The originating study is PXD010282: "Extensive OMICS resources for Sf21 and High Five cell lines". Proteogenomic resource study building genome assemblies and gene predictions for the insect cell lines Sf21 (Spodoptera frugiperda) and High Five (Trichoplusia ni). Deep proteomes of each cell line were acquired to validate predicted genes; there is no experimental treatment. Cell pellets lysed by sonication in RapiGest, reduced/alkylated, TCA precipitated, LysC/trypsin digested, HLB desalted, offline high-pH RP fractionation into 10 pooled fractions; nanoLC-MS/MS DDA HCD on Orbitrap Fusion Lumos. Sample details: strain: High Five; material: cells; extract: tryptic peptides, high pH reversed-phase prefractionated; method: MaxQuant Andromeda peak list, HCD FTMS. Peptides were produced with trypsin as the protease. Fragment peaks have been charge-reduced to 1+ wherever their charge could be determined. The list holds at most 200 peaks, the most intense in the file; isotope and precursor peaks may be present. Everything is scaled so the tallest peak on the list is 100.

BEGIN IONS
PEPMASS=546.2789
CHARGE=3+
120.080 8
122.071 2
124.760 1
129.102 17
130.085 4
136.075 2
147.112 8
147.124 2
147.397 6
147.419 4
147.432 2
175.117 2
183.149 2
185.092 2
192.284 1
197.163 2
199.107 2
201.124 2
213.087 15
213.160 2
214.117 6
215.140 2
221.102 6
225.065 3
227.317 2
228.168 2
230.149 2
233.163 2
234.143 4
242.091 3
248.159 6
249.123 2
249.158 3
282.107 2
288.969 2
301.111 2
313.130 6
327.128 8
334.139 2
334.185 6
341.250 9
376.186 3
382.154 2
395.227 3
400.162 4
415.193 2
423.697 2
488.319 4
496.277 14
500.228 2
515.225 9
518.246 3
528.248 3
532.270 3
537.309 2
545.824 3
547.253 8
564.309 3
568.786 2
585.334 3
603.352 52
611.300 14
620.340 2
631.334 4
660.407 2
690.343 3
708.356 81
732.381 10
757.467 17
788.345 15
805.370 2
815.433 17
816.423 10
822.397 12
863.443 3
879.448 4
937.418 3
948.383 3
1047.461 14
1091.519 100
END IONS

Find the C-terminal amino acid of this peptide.
Lysine [K].

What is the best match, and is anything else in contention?
KVIFDPDNPDTFTK (0.99)

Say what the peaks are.
120.08,Imm-F
129.10,y1-H2O
130.09,y1-NH3
147.11,y1
185.09,internal DP-CO
213.09,internal DP
213.16,internal VI
228.17,b2
230.15,y2-H2O
248.16,y2
249.12,internal TF
327.13,internal PDN
341.25,b3
376.19,internal IFD
395.23,y3
488.32,b4
496.28,y4
585.33,b5-H2O
603.35,b5
611.30,y5
690.34,y6-H2O
708.36,y6
805.37,y7-NH3
815.43,b7
822.40,y7
937.42,y8

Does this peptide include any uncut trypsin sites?
Uncut after K1; total 1.

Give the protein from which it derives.
Chromodomain Y-like protein (LOC118281732, A0A9R0DKR2, Spodoptera frugiperda), residues 399 to 412; number of other genes with the same peptide: 2.

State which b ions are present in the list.
b2, b3, b4, b5 and b7.

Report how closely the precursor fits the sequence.
m/z (calc) = 546.2788; error = +0.3 ppm.